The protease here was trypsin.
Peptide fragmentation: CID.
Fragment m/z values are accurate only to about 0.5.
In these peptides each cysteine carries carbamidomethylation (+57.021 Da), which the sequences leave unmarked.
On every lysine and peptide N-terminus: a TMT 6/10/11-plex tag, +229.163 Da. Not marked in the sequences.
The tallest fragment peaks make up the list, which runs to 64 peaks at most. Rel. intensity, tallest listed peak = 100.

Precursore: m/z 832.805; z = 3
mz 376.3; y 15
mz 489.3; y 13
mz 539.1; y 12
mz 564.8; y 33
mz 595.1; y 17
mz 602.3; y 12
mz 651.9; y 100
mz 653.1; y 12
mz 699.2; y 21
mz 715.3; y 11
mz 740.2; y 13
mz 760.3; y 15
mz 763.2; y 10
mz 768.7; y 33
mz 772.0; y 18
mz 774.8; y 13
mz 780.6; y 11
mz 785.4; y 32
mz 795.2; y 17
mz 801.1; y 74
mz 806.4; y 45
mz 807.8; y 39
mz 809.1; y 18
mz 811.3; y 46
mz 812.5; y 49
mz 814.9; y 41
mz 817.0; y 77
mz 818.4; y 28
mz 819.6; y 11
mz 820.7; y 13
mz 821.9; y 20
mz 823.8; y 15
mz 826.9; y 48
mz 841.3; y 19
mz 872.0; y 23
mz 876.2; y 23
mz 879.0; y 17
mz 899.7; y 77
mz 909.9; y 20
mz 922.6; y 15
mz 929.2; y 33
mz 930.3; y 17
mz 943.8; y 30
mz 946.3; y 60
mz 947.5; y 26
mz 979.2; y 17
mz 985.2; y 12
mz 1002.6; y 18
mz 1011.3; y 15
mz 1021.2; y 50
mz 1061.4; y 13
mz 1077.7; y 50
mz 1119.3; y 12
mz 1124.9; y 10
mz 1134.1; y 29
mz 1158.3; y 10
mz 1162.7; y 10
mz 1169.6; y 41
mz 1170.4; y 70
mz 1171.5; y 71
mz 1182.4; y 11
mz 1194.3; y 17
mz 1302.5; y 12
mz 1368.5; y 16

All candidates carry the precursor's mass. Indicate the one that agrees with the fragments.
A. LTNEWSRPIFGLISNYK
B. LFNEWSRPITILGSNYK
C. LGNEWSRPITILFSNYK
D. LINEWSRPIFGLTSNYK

D, LINEWSRPIFGLTSNYK.

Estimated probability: 99%
Fragment assignments: 899.7 is y13++ | 1077.7 is y16++ | 1021.2 is y15++ | 826.9 is prec-H2O+++ | 806.4 is y12++ | 564.8 is b7++ | 841.3 is y5 | 772.0 is b11++ | 879.0 is b13++ | 376.3 is y1 | 922.6 is b14++ | 1061.4 is b16++ | 740.2 is y4 | 819.6 is b12-H2O++ | 763.2 is y11++ or b11-H2O++